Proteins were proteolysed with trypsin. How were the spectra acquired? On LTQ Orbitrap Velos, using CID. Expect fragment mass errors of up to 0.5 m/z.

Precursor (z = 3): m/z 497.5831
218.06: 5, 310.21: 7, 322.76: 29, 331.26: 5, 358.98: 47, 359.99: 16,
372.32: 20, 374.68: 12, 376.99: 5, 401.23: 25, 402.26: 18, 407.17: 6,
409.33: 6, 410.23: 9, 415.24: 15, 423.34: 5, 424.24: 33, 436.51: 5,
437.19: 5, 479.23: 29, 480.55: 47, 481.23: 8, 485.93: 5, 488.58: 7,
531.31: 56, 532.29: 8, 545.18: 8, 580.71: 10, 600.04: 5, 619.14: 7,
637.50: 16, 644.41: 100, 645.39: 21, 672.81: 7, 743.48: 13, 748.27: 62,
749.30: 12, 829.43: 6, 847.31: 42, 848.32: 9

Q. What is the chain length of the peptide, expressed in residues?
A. Length: 13 residues.

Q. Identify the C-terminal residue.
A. The residue is lysine (K).

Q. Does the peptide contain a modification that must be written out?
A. No, nothing to report.

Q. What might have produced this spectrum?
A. YENPDEVLEAIAK
ID confidence: secure, 99%
Could also be: none found

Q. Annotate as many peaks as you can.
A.
218.06: y2
331.26: y3
402.26: y4
531.31: y5
644.41: y6
322.76: y6(2+)
743.48: y7
372.32: y7(2+)
600.04: y11(2+)
407.17: b3
619.14: b5
748.27: b6
374.68: b6(2+)
847.31: b7
424.24: b7(2+)
480.55: b8(2+)
545.18: b9(2+)
580.71: b10(2+)
637.50: b11(2+)
672.81: b12(2+)
829.43: b7-H2O
415.24: b7-H2O(2+)
532.29: y5 13C
645.39: y6 13C
749.30: b6 13C
848.32: b7 13C